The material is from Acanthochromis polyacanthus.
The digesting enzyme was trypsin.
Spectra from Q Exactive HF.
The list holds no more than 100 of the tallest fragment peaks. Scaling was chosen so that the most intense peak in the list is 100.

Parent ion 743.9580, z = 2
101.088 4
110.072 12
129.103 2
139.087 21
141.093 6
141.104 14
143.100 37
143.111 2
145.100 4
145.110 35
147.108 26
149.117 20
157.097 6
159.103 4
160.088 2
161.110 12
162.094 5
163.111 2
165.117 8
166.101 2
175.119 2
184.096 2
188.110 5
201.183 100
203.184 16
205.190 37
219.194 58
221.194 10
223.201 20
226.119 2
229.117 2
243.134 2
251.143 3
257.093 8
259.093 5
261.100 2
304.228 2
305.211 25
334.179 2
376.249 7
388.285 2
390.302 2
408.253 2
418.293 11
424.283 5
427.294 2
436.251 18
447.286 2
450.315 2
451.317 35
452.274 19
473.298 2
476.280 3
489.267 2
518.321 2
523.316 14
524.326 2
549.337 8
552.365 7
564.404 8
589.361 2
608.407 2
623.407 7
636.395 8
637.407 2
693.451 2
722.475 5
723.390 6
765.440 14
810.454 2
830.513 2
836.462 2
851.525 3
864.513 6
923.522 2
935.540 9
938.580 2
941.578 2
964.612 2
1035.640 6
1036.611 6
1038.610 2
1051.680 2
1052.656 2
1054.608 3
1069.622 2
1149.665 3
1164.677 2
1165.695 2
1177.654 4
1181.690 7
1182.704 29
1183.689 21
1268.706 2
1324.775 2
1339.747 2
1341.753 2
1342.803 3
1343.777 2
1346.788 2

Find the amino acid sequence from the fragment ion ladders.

The precursor m/z of 743.9580 at charge 2+ translates to a neutral mass of 1485.901 Da.

y series, C-terminal end first, starting from the mass of water plus a proton (19.018):
y1 451.317: +432.299 = K(+304.21)
y2 552.365: +101.048 = T
y3 623.407: +71.042 = A
y4 722.475: +99.068 = V
y5 851.525: +129.050 = E
y6 964.612: +113.087 = L/I
y7 1035.640: +71.028 = A
Taking the last y ion from MH+ leaves 451.27 = F with the terminal +304.21

b ions read from the N-terminal end; the starting point is a proton (1.007):
b1 452.274: +451.267 = F with the terminal +304.21
b2 523.316: +71.042 = A
b3 636.395: +113.079 = L/I
b4 765.440: +129.045 = E
b5 864.513: +99.073 = V
b6 935.540: +71.027 = A
Step from the final b ion to the whole peptide (MH+ - H2O): 533.36 = possibly K(+304.21) + T (order not shown)

The matched peptide reads (+304.21)-FALEVATK(+304.21) and has a calculated mass of 1485.902 Da. The mass differences alone cannot distinguish L from I.

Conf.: 99%
Peak assignments:
305.211 → intact tag
424.283 → a1
451.317 → y1
452.274 → b1
518.321 → y7++
523.316 → b2
552.365 → y2
608.407 → a3
623.407 → y3
636.395 → b3
722.475 → y4
765.440 → b4
851.525 → y5
864.513 → b5
935.540 → b6
964.612 → y6
1035.640 → y7
1036.611 → b7